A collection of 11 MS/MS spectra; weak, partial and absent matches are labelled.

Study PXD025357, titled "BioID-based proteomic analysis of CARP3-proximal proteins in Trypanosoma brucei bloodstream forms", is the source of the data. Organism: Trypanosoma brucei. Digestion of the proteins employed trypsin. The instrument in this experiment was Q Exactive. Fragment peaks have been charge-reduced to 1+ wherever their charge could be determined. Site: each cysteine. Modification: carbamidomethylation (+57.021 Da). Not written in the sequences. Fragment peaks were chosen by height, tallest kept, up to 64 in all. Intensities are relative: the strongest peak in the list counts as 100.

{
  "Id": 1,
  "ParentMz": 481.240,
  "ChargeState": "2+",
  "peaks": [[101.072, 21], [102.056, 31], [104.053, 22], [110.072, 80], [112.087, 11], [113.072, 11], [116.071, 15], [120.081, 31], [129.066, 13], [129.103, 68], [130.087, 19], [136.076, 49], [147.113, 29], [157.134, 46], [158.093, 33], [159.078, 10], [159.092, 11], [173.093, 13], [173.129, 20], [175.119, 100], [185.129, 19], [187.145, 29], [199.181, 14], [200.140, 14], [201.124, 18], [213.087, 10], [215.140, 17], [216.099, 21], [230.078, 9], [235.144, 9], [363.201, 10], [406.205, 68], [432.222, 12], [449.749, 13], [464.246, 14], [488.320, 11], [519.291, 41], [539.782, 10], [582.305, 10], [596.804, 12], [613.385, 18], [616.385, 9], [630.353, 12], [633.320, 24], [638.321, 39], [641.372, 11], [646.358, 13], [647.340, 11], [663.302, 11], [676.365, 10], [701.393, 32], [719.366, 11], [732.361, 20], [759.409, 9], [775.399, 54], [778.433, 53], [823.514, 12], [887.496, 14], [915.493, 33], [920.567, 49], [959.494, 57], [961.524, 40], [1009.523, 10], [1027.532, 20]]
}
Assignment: unassigned

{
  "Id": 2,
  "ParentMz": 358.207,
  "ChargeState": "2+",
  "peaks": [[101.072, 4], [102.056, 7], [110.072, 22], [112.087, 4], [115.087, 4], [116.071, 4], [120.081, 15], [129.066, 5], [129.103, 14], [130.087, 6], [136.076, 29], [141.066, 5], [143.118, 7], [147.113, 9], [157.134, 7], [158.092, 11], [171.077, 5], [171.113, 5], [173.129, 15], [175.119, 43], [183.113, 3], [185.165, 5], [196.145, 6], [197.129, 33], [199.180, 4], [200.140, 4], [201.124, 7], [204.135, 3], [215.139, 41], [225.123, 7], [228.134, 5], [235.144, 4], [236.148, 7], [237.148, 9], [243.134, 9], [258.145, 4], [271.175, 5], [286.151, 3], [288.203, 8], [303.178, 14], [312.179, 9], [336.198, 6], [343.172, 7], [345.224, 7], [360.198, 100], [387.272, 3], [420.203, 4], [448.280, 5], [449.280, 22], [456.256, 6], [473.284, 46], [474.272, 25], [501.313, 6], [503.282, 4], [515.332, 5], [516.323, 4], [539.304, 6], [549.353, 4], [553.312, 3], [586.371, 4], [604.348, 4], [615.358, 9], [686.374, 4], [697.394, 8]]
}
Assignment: ELLGGAR - fairly confident, 85%
Peak annotations: GA-CO internal (101.07); a1 (102.06); imm. R-NH3 (112.09); GA internal (129.07); LG-CO internal (143.12); y1-NH3 (158.09); LG internal (171.11); y1 (175.12); a2 (215.14); b2-H2O (225.12); LGG internal (228.13); y5++ (237.15); b2 (243.13); y3-NH3 (286.15); y3 (303.18); y4-NH3 (343.17); y4 (360.20); y5-NH3 (456.26); y5 (473.28); y6 (586.37)

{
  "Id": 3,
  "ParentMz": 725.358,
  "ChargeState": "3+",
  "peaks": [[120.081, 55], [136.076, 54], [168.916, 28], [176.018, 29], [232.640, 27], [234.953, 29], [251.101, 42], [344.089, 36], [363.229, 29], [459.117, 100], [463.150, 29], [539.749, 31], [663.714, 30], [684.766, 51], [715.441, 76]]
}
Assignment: unassigned

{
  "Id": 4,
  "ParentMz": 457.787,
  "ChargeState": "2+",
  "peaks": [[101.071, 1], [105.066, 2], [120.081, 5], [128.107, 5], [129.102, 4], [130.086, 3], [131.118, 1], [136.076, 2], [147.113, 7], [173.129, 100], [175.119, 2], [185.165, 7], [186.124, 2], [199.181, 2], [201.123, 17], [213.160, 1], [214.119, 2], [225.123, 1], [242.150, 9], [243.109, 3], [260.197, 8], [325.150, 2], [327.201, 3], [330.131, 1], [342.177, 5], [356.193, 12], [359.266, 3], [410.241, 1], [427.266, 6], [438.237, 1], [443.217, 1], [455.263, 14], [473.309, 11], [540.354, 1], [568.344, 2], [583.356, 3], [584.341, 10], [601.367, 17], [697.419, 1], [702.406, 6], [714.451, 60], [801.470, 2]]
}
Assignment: SIIQNVLK - confident, 99%
Peak annotations: imm. Q (101.07); y1-H2O (129.10); y1-NH3 (130.09); y1 (147.11); a2 (173.13); VL-CO internal (185.17); NV-CO internal (186.12); b2 (201.12); VL internal (213.16); NV internal (214.12); IQ internal (242.15); QN internal (243.11); y2 (260.20); NVL internal (327.20); QNV internal (342.18); IQN internal (356.19); y3 (359.27); IQNV internal (455.26); y4 (473.31); y5-NH3 (584.34); y5 (601.37); y6-NH3 (697.42); y6 (714.45)

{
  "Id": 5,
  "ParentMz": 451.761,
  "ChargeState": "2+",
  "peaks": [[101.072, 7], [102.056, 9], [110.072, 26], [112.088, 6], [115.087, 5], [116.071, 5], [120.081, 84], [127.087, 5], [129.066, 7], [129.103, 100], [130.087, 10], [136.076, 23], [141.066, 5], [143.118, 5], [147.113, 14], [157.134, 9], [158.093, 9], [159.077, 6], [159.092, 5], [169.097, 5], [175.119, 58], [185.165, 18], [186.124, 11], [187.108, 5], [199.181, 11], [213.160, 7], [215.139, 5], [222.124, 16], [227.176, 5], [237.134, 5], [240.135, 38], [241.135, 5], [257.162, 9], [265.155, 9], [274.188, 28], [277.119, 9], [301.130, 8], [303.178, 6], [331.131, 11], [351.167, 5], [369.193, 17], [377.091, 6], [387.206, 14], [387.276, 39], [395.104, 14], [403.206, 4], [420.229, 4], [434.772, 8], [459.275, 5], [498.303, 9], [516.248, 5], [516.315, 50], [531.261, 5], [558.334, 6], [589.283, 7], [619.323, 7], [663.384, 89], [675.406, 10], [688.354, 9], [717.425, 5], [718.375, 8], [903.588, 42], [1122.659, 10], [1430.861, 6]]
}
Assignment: [Gln->pyro-Glu]-QKFEIVR - leaning, 80%
Peak annotations: imm. Q (101.07); imm. E (102.06); imm. R-NH3 (112.09); imm. F (120.08); y1-NH3 (158.09); y1 (175.12); IV-CO internal (185.17); IV internal (213.16); b2-H2O (222.12); b2 (240.14); b2 13C (241.14); y2-NH3 (257.16); y2 (274.19); FE internal (277.12); b3-H2O (369.19); b3 (387.21); y3 (387.28); y4-H2O (498.30); b4 (516.25); y4 (516.32); y5 (663.38)

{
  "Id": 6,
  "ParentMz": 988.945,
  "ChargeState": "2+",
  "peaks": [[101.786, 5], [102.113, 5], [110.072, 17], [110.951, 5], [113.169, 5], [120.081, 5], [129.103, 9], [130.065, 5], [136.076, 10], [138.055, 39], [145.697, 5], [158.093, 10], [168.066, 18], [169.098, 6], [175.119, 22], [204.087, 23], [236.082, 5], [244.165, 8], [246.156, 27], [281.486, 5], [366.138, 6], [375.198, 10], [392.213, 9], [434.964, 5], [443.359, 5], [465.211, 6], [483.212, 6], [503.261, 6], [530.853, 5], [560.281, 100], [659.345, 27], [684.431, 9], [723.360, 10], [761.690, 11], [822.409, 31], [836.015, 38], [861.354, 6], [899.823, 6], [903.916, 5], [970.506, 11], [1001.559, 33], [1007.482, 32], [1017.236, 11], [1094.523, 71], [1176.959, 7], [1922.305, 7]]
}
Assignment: no confident match

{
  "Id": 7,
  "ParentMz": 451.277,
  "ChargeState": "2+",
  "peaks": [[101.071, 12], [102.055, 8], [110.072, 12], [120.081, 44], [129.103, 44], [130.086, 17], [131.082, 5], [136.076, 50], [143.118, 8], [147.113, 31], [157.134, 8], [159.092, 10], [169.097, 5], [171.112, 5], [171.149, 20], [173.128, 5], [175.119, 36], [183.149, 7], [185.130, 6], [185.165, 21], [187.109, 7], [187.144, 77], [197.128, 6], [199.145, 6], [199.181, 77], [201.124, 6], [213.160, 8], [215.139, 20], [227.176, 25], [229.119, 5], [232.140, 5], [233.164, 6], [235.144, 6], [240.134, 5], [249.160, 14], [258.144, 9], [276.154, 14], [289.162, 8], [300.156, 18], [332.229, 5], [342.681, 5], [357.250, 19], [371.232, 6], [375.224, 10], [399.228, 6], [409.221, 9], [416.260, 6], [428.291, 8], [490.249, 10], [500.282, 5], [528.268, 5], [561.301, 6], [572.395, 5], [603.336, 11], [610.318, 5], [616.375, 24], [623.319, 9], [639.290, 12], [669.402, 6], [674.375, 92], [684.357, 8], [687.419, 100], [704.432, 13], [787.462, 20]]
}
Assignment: LLAIDVEK selected as M+1 - fairly confident, 90%
Peak annotations: imm. E (102.06); y1-H2O (129.10); y1-NH3 (130.09); y1 (147.11); a2 (199.18); b2 (227.18); y2-H2O (258.14); y2 (276.15); AID internal (300.16); y3 (375.22); y4 (490.25); y5 (603.34); y6 (674.38); y7 (787.46)

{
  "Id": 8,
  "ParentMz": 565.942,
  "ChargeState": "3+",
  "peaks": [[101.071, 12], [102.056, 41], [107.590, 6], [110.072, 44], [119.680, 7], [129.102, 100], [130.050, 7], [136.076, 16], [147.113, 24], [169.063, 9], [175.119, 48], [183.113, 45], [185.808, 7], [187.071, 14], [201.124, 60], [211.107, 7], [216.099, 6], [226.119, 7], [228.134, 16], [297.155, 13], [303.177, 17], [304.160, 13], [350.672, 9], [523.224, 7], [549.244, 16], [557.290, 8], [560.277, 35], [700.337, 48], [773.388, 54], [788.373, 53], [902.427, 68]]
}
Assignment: no reliable match

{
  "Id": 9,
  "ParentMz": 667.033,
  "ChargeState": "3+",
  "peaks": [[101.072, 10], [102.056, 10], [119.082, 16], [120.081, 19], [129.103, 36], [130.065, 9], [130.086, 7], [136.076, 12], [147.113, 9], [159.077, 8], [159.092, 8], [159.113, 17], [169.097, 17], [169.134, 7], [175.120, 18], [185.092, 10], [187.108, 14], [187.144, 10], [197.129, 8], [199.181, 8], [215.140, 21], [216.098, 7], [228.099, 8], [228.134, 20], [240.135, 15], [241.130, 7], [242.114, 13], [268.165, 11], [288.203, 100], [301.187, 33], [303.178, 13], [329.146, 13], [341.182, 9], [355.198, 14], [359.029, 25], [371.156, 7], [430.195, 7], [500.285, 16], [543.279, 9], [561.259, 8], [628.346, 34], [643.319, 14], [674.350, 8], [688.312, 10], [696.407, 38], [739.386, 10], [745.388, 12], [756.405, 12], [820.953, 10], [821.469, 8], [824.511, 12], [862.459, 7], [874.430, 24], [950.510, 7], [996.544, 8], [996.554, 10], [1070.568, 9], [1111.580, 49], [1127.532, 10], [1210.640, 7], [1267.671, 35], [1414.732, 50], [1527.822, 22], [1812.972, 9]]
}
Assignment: unknown

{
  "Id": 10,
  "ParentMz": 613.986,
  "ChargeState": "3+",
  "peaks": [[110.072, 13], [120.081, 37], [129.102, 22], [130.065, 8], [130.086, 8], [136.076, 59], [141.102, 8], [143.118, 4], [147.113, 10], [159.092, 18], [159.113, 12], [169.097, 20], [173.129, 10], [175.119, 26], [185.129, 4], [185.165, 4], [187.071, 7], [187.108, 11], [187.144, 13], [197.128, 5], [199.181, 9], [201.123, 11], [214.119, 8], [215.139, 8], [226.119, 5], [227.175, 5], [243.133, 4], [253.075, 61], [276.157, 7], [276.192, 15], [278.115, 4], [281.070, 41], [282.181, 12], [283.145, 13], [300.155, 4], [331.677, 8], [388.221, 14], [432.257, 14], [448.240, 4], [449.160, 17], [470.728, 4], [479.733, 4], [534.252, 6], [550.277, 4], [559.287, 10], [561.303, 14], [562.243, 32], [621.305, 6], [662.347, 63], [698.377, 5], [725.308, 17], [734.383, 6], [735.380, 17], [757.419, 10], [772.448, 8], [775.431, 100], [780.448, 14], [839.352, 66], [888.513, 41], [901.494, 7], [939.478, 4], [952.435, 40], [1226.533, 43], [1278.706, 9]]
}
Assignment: unknown

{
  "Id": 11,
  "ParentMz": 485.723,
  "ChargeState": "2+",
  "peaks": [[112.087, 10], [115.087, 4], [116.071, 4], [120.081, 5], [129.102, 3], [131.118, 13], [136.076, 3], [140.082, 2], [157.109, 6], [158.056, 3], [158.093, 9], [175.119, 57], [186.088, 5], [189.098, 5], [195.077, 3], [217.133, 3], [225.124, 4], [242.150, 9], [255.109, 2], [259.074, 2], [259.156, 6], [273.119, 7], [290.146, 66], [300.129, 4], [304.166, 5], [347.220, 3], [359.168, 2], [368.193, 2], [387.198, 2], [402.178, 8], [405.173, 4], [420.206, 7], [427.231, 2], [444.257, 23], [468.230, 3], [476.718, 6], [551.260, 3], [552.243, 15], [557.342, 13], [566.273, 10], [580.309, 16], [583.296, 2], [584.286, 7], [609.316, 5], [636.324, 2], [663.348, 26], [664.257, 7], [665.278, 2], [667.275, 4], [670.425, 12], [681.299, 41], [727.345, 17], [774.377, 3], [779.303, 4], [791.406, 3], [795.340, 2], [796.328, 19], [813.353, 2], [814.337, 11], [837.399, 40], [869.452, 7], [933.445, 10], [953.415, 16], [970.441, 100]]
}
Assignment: RVYM[Oxidation]DDR - leaning, 65%
Peak annotations: imm. R-NH3 (112.09); imm. Y (136.08); y1-H2O (157.11); y1-NH3 (158.09); y1 (175.12); y2-NH3 (273.12); y2 (290.15); y3 (405.17); precursor-H2O++ (476.72); b4 (566.27); b5 (681.30); b6-NH3 (779.30); b6 (796.33); y6 (814.34); precursor (970.44)